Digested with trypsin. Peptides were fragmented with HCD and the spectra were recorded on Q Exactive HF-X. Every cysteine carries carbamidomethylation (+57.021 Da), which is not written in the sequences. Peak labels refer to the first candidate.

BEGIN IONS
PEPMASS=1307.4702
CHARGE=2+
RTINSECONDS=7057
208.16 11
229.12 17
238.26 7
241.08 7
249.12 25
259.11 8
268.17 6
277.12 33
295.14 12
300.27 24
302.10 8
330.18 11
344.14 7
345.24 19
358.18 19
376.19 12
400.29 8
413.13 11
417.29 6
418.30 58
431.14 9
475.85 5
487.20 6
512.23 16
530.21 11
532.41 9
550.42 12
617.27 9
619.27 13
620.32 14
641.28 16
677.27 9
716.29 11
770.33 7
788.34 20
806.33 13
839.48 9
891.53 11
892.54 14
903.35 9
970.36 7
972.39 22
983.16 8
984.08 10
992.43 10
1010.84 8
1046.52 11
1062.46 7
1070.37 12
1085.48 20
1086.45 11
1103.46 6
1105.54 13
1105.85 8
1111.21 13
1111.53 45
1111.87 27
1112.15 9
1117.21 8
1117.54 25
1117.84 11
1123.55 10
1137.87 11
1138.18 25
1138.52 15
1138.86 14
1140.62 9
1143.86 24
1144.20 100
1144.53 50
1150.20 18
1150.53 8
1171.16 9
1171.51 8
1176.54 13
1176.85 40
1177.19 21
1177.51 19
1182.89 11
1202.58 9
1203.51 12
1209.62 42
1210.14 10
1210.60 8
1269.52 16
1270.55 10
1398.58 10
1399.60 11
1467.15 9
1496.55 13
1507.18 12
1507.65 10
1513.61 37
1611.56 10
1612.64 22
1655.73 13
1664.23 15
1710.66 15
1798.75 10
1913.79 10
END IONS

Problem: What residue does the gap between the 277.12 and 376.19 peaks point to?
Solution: The residue mass of valine (V) is 99.07, which matches the gap of 99.07.

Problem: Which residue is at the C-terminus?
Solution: The residue is lysine (K).

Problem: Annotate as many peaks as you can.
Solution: 249.12 a2 | 259.11 b2-H2O | 277.12 b2 | 358.18 b3-H2O | 376.19 b3 | 512.23 y4 | 641.28 y5 | 677.27 b6 | 770.33 y6-H2O | 788.34 y6 | 806.33 b7 | 903.35 y7 | 972.39 y8-H3PO4 | 1070.37 y8 | 1085.48 y9-H3PO4 | 1496.55 y12-H3PO4 | 1611.56 y13-H3PO4 | 1710.66 y14-H3PO4

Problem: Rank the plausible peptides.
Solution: EFVEDGEVDES(+79.97)DIS(+79.97)DFEDMDK(+4.03) (99%)

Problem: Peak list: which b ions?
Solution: b2, b3, b6 and b7.

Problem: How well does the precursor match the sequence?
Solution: Calculated m/z 1307.4681 implies an error of +1.6 ppm.

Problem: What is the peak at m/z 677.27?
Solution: The peak at m/z 677.27 comes from b6, that is, the first 6 residues (EFVEDG), charge 1+.